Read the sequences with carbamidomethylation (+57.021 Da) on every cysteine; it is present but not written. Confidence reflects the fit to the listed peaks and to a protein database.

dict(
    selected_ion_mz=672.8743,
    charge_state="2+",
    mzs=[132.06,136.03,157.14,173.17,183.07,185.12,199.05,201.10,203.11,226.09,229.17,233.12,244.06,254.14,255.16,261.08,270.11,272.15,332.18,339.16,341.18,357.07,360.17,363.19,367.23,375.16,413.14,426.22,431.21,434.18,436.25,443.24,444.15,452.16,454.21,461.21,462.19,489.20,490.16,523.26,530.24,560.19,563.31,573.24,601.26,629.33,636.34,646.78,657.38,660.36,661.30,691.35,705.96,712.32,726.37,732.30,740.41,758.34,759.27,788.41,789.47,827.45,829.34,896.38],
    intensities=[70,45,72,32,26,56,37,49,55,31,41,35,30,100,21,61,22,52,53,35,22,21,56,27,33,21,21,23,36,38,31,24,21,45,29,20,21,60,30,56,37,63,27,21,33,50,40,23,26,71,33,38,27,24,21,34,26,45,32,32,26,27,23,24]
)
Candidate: ALSLPTAPYVEAL (confident, 99%)
Modifications: none
Formula: C63H101N13O19
Explained intensity: 32%
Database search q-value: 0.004
Source protein: Phycobilisome protein (Tery_0996, Q117F0)
Protein's organism: Trichodesmium erythraeum
Observed mass: 1343.734 Da
Stretches of unproven order: A1-L2, L4-A7, P8-Y9
Matched peaks: b3-H2O 254.14, a2 157.14, y1 132.06, b2 185.12, y2 203.11, y3 332.18, b3 272.15, immonium Y 136.03, b7-H2O 636.34, y6 691.35, y4 431.21, b4-H2O 367.23, a3 244.06, a5 454.21, b9-H2O 896.38, y4-H2O 413.14

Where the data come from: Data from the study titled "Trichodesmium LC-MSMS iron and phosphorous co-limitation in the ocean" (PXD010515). The sample was sourced from Trichodesmium erythraeum IMS101. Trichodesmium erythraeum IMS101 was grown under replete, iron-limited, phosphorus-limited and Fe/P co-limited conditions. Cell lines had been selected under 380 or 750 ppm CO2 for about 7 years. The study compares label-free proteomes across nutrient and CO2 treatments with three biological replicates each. The digesting enzyme was trypsin. The spectra were recorded on Orbitrap Fusion. The fragment scans are low resolution (about ±0.5 m/z).